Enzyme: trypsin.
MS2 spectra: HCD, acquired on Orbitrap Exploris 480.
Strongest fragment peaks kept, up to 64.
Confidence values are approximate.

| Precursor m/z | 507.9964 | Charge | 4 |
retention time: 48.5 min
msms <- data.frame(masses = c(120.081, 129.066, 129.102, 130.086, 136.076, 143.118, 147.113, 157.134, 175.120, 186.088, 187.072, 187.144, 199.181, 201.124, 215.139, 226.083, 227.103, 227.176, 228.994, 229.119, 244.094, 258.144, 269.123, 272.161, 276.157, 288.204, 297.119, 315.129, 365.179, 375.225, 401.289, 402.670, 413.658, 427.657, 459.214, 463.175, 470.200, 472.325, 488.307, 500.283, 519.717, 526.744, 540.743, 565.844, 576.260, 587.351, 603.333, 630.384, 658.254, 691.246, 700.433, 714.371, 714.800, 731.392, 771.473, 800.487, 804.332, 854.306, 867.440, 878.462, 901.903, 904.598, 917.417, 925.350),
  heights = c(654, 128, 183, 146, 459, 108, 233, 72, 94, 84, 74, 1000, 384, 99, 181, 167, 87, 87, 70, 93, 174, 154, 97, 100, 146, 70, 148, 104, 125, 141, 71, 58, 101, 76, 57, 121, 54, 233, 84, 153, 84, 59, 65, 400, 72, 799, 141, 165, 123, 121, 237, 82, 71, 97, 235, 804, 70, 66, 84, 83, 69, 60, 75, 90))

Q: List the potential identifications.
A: LLGDEHDHYAFQDLVEK
Conf.: 0.99
Not ruled out: -

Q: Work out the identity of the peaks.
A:
120.081  imm(F)
129.102  y1-H2O+
130.086  y1-NH3+
136.076  imm(Y)
147.113  y1+
199.181  a2+
227.176  b2+
258.144  y2-H2O+
276.157  y2+
375.225  y3+
459.214  b8++
488.307  y4+
540.743  b9++
576.260  b10++
603.333  y5+
714.371  y6-NH3+
731.392  y6+
878.462  y7+
901.903  y15++
917.417  b8+

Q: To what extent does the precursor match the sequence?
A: The mass error is -1.2 ppm, as the calculated m/z is 507.9970.

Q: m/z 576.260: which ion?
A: Ion: b10++. m/z: 576.260. Corresponds to the first 10 residues (LLGDEHDHYA), charge 2+.

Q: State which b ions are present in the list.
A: b2, b8, b9 and b10.

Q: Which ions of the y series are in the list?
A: y1, y2, y3, y4, y5, y6, y7 and y15.